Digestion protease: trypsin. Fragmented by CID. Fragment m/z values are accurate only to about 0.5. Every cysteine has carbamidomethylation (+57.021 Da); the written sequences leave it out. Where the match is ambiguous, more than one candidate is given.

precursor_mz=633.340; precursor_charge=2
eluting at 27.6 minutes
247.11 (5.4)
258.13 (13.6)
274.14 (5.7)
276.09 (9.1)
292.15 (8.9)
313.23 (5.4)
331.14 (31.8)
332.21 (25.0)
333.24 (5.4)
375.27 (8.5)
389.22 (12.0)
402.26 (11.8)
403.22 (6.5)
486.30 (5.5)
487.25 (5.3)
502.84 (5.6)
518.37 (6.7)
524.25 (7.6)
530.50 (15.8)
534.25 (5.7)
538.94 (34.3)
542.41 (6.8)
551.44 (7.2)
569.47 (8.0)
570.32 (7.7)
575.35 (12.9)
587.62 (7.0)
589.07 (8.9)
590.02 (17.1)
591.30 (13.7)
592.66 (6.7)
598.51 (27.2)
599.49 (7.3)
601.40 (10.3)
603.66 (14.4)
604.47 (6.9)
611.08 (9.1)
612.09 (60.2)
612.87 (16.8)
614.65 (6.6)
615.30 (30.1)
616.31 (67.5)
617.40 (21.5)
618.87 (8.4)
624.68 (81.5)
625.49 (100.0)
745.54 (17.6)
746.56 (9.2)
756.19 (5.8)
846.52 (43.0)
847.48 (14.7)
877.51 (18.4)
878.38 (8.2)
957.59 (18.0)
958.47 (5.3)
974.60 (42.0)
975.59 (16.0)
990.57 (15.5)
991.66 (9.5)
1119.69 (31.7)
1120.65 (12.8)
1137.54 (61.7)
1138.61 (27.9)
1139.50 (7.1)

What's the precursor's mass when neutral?
The calculation (m/z − 1.00728) × 2 returns 1264.665 Da.

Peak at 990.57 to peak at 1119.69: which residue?
Between the peaks lies a gap of 129.12, matching glutamate (E), for which the residue mass is 129.04.

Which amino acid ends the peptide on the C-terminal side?
Lysine, written K.

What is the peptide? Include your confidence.
KYQTLGGEIEK
Reliability: 0.99
Runners-up: none

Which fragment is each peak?
258.13 y2-H2O+ | 274.14 b2-H2O+ | 276.09 y2+ | 292.15 b2+ | 389.22 y3+ | 402.26 b3-H2O+ | 518.37 y4+ | 569.47 y10++ | 575.35 y5+ | 616.31 b5-H2O+ | 624.68 precursor-H2O++ | 745.54 y7+ | 746.56 y7+ isotope | 846.52 y8+ | 847.48 y8+ isotope | 877.51 b8+ | 878.38 b8+ isotope | 957.59 y9-NH3+ | 958.47 y9-NH3+ isotope | 974.60 y9+ | 975.59 y9+ isotope | 990.57 b9+ | 991.66 b9+ isotope | 1119.69 b10+ | 1137.54 y10+ | 1138.61 y10+ isotope

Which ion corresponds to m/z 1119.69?
m/z 1119.69, ion b10+, the first 10 residues (KYQTLGGEIE), charge 1+.